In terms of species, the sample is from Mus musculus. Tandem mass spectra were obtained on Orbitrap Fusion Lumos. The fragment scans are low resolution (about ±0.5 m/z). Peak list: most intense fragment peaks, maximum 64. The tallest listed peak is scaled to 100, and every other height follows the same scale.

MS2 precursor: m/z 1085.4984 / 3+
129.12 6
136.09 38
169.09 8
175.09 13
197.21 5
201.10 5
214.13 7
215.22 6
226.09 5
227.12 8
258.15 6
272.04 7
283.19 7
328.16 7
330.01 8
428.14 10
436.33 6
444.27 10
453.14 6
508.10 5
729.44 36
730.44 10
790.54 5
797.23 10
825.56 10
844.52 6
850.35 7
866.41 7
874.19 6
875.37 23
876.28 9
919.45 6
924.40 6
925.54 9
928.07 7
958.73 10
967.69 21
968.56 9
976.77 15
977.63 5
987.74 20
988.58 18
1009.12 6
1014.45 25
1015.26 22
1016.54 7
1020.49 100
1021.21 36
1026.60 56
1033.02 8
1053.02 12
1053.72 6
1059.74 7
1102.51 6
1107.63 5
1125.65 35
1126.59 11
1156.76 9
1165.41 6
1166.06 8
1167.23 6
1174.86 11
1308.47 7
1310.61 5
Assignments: none made
Assignment: not identified